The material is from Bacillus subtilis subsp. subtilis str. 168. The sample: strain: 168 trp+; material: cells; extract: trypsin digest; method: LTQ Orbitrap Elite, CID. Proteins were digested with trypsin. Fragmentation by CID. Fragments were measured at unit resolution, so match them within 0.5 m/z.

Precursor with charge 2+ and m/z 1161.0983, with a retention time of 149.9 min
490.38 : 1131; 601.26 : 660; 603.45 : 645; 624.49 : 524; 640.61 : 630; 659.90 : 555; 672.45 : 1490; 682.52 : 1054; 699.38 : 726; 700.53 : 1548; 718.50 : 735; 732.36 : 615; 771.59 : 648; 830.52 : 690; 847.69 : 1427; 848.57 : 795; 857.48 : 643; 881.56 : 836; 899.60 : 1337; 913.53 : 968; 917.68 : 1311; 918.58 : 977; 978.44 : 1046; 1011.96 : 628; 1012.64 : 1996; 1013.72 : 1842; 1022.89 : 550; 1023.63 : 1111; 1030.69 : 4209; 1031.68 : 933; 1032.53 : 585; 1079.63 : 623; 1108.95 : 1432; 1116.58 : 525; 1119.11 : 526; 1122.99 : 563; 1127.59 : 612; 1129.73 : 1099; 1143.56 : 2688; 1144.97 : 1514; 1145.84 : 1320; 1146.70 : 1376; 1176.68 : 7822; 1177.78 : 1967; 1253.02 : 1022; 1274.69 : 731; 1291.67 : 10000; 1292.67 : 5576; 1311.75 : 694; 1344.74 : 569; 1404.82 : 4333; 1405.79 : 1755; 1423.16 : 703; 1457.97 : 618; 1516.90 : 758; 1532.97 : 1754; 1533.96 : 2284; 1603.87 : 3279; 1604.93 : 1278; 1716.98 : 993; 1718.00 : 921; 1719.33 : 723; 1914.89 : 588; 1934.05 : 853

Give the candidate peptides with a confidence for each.
VTVASFIAQLDPTMDELTEIK [0.99]

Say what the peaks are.
490.38 is y4; 603.45 is y5; 700.53 is b7-H2O; 718.50 is b7; 771.59 is b8-H2O; 830.52 is y7-NH3; 847.69 is y7; 848.57 is y7 iso1; 899.60 is b9-H2O; 917.68 is b9; 918.58 is b9 iso1; 978.44 is y8; 1012.64 is b10-H2O; 1030.69 is b10; 1031.68 is b10 iso1; 1079.63 is y9; 1127.59 is b11-H2O; 1176.68 is y10; 1177.78 is y10 iso1; 1274.69 is y11-NH3; 1291.67 is y11; 1292.67 is y11 iso1; 1404.82 is y12; 1405.79 is y12 iso1; 1457.97 is b14-NH3; 1532.97 is y13; 1603.87 is y14; 1604.93 is y14 iso1; 1716.98 is y15; 1718.00 is y15 iso1; 1934.05 is y17-NH3

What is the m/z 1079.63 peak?
That peak, m/z 1079.63, is y9: the last 9 residues (TMDELTEIK), charge 1+.